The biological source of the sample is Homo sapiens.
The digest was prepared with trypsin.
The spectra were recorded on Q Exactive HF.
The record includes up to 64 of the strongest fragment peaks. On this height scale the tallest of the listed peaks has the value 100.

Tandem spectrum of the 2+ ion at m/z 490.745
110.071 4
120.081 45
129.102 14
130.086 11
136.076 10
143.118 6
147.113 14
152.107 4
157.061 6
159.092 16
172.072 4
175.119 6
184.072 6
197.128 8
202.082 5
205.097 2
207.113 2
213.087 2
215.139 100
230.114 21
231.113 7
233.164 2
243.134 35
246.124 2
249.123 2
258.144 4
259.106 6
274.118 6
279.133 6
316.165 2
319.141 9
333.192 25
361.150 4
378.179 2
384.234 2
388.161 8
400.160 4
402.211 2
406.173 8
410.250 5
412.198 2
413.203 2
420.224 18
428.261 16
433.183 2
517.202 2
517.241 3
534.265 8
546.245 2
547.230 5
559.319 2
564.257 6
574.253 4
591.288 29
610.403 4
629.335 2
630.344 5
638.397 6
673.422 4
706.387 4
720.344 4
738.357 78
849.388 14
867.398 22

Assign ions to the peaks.
147.113 [y1]; 333.192 [y2]; 420.224 [y3]; 534.265 [y4]; 591.288 [y5]; 738.357 [y6]; 867.398 [y7]; 243.134 [b2]; 129.102 [y1-H2O]; 130.086 [y1-NH3]; 316.165 [y2-NH3]; 402.211 [y3-H2O]; 517.241 [y4-NH3]; 720.344 [y6-H2O]; 849.388 [y7-H2O]; 215.139 [a2]; 172.072 [int(GN)]; 184.072 [int(NS-H2O)]; 202.082 [int(NS)]; 205.097 [int(FG)]; 246.124 [int(SW-CO)]; 259.106 [int(GNS)]; 274.118 [int(SW)]; 319.141 [int(FGN)]; 388.161 [int(NSW)]; 406.173 [int(FGNS)]; 120.081 [imm(F)]; 159.092 [imm(W)]

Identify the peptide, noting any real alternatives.
1) LEFGNSWK [0.99]

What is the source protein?
Mucin-19 (MUC19, Q7Z5P9), residues 1434 to 1441; the same sequence is also encoded elsewhere (other genes: 2).

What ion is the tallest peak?
m/z 215.139: a2, the first 2 residues (LE), charge 1+, minus CO.

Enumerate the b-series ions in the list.
b2.

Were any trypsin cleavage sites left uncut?
None.